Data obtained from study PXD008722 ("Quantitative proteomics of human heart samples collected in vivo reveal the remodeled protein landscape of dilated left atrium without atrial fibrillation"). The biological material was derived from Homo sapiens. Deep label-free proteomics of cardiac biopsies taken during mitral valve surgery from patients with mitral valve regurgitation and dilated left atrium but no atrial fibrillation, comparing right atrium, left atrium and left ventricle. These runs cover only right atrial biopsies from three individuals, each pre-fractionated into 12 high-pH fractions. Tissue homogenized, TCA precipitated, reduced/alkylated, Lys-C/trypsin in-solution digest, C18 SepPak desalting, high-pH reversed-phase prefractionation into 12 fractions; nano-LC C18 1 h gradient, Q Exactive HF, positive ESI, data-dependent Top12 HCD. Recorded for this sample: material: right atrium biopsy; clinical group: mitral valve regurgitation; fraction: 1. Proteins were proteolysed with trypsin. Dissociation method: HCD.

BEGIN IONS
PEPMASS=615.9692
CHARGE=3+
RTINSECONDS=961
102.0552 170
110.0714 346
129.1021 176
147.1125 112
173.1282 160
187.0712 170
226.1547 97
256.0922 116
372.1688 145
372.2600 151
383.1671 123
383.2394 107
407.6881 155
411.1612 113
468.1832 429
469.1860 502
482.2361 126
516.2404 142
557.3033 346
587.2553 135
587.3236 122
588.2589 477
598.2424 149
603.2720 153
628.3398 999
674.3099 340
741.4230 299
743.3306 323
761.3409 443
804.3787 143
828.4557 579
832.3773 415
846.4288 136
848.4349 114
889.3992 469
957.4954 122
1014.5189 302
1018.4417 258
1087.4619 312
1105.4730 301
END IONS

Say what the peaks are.
102.0552,imm(E)
110.0714,imm(H)
129.1021,y1-H2O
147.1125,y1
187.0712,int GE
372.1688,b7-H2O²⁺
383.1671,int ASSH
383.2394,y3
407.6881,b8-H2O²⁺
516.2404,b4
557.3033,y5
603.2720,b5
628.3398,y6
674.3099,b6
741.4230,y7
743.3306,b7-H2O
761.3409,b7
804.3787,a8
828.4557,y8
832.3773,b8
889.3992,b9
957.4954,y9
1014.5189,y10
1018.4417,b10
1087.4619,b11-H2O
1105.4730,b11

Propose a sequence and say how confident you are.
RETESASAGESIASSHVK, confident, 99%

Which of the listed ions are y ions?
y1, y3, y5, y6, y7, y8, y9 and y10.

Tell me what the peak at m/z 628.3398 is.
The peak at m/z 628.3398 belongs to y6, i.e. the last 6 residues (ASSHVK), charge 1+.

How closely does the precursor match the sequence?
Calculation gives m/z 615.9694, hence an error of -0.4 ppm.

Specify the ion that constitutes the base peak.
m/z 628.3398 is identified as y6, representing the last 6 residues (ASSHVK), charge 1+.